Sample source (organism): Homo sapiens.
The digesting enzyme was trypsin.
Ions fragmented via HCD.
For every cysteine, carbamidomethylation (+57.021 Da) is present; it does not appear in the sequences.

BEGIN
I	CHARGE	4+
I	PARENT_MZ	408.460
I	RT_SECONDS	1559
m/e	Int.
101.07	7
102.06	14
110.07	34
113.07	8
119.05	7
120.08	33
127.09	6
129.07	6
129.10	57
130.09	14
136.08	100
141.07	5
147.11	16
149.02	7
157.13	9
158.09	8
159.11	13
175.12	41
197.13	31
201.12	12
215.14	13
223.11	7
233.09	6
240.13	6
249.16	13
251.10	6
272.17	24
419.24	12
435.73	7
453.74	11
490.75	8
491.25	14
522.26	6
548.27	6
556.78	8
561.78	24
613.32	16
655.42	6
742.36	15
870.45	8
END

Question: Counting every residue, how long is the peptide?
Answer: It contains 13 residues.

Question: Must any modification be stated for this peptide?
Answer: No modification to report.

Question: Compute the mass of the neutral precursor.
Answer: 1629.811 Da, which is the difference m/z − 1.00728 multiplied by 4.

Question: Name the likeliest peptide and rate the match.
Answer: ELIYNQKEGHFPR
Conf.: probable

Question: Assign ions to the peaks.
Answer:
imm Q 101.07
a1 102.06
imm H 110.07
imm F 120.08
imm Y 136.08
y1-17 158.09
y1 175.12
a2 215.14
y2 272.17
y3 419.24
y7^2 435.73
y8-18^2 490.75
y8-17^2 491.25
y9-17^2 548.27
y9^2 556.78
y5 613.32
y6 742.36
y7 870.45

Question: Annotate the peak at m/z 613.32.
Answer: That peak, m/z 613.32, is y5: the last 5 residues (GHFPR), charge 1+.

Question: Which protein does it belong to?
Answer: Signal-regulatory protein gamma (SIRPG, Q9P1W8), residues 75 to 87; number of other genes with the same peptide: 2.

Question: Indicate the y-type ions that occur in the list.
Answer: y1, y2, y3, y5, y6, y7 and y9.